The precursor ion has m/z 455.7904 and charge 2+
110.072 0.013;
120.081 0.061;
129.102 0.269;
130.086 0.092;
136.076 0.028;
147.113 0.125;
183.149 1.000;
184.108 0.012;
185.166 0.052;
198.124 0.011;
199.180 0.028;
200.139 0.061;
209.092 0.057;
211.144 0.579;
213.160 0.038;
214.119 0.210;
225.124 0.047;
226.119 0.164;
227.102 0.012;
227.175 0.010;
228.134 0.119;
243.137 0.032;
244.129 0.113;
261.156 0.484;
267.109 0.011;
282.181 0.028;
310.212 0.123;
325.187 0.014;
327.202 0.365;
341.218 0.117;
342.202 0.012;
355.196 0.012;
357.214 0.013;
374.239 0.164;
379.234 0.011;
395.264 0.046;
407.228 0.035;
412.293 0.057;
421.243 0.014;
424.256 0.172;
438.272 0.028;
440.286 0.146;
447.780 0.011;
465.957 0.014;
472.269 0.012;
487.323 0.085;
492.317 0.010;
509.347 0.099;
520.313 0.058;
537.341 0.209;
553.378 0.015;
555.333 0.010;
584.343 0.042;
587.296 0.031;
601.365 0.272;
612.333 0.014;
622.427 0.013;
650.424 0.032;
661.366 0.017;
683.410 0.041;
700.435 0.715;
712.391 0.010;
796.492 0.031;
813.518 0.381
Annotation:
- 129.10: y1-H2O
- 130.09: y1-NH3
- 147.11: y1
- 183.15: a2
- 185.17: int LV-CO
- 199.18: int LI-CO
- 200.14: int NL-CO
- 211.14: b2
- 213.16: int LV
- 214.12: int VN
- 227.18: int LI
- 228.13: int NL
- 244.13: y2-NH3
- 261.16: y2
- 310.21: b3
- 327.20: int LVN
- 341.22: int NLI
- 357.21: y3-NH3
- 374.24: y3
- 407.23: b4-NH3
- 424.26: b4
- 440.29: int LVNL
- 487.32: y4
- 509.35: a5
- 520.31: b5-NH3
- 537.34: b5
- 584.34: y5-NH3
- 601.37: y5
- 622.43: a6
- 650.42: b6
- 683.41: y6-NH3
- 700.44: y6
- 796.49: y7-NH3
- 813.52: y7
Candidate sequences:
* PLVNLINK 99%
Modifications: none | Formula: C42H75N11O11 | Calculated mass: 909.5648 Da | Intensity explained: 89% | Bond coverage: 7 of 7 | Protein: Scavenger receptor class B member 1 (SCARB1, Q8WTV0) | Observed mass: 909.566 Da | Stretches of unproven order: none

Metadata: This one is from Homo sapiens. Fragmentation mode: HCD.